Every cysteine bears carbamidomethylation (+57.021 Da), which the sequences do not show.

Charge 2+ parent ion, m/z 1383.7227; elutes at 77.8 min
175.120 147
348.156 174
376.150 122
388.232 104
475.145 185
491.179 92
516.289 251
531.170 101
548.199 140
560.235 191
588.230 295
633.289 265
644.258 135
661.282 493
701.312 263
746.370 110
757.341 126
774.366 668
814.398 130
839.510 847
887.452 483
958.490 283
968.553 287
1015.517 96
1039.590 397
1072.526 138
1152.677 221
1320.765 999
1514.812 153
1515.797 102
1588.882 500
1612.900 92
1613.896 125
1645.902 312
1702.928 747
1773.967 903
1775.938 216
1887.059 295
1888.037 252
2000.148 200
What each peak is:
175.120	y1
388.232	y3
516.289	y4
839.510	y7
968.553	y8
1039.590	y9
1152.677	y10
1320.765	y12
1588.882	y15
1645.902	y16
1702.928	y17
1773.967	y18
1887.059	y19
2000.148	y20
Match: [Acetyl]-M[Oxidation]EYDGILIAGGPGNPALAEPLIQNVR [90%]
PTMs: acetylation on the N-terminus and oxidation on M1; Molecular formula: C122H196N32O39S; Precursor error: +9.0 ppm; Precursor neutral mass: 2765.431 Da; Order taken from the database: M1-I6, P12-N14, P15-A16, P20-I22, N24-V25

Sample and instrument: Biological source: Homo sapiens. Sample conditions: material: liver tissue; method: LC-MS/MS, Q Exactive HF. Protein digestion was performed with trypsin. Fragmentation used: HCD.